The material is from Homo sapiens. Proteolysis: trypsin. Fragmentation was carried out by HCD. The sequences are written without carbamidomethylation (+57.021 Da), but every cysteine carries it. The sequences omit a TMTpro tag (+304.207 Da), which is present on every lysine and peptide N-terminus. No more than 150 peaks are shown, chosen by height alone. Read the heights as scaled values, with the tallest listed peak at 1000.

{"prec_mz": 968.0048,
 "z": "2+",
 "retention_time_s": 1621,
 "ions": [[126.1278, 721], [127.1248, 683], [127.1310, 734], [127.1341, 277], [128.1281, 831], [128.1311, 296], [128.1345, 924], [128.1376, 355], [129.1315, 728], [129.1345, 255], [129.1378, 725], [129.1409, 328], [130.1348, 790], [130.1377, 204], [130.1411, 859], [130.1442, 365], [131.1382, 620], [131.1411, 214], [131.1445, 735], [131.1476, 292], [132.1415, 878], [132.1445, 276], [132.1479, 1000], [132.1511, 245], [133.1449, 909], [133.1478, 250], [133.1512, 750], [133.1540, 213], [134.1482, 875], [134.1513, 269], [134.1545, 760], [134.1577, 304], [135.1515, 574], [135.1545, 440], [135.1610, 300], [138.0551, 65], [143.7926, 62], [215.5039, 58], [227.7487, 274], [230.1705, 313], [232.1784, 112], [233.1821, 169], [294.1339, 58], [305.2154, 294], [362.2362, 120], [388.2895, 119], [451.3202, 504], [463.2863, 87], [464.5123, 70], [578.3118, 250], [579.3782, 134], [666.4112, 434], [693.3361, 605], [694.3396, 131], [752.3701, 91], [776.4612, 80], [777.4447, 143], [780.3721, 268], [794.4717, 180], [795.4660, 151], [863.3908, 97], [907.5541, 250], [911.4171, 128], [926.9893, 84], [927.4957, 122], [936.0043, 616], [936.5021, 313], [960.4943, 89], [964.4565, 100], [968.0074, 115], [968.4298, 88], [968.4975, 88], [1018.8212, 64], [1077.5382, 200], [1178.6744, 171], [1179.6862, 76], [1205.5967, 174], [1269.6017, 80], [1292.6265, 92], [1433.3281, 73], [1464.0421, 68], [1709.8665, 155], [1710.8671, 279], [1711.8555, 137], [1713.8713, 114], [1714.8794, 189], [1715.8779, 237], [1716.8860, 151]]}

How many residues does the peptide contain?
12 residues long.

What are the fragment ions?
- y(1), 451.3202
- y(2), 579.3782
- y(3), 666.4112
- y(4), 794.4717
- y(5), 907.5541
- b(1), 362.2362
- b(2), 463.2863
- b(3), 578.3118
- b(4), 693.3361
- b(5), 780.3721
- b(9), 1269.6017
- y(4)-H2O, 776.4612
- y(4)-NH3, 777.4447
- y(8)-CH4SO, 1178.6744
- b(7)-CH4SO, 964.4565
- b(8)-CH4SO, 1077.5382
- b(9)-CH4SO, 1205.5967
- b(10)-CH4SO, 1292.6265
- a(5), 752.3701
- precursor-CH4SO++, 936.0043
- precursor++, 968.0074
- tag ion, 305.2154
- tag reporter, 126.1278
- tag reporter, 127.1248
- tag reporter, 127.1310
- tag reporter, 127.1341
- tag reporter, 128.1281
- tag reporter, 128.1311
- tag reporter, 128.1345
- tag reporter, 128.1376
- tag reporter, 129.1315
- tag reporter, 129.1345
- tag reporter, 129.1378
- tag reporter, 129.1409
- tag reporter, 130.1348
- tag reporter, 130.1377
- tag reporter, 130.1411
- tag reporter, 130.1442
- tag reporter, 131.1382
- tag reporter, 131.1411
- tag reporter, 131.1445
- tag reporter, 131.1476
- tag reporter, 132.1415
- tag reporter, 132.1445
- tag reporter, 132.1479
- tag reporter, 132.1511
- tag reporter, 133.1449
- tag reporter, 133.1478
- tag reporter, 133.1512
- tag reporter, 133.1540
- tag reporter, 134.1482
- tag reporter, 134.1513
- tag reporter, 134.1545
- tag reporter, 134.1577
- tag reporter, 135.1515
- tag reporter, 135.1545
- tag reporter, 135.1610
- b(4) M+1, 694.3396
- precursor-CH4SO++ M+1, 936.5021
- y(8)-CH4SO M+1, 1179.6862

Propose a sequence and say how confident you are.
GTDDSM[Oxidation]TLQSQK
Posterior probability: 0.99

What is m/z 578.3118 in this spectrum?
m/z 578.3118 corresponds to b(3), i.e. the first 3 residues (GTD), charge 1+.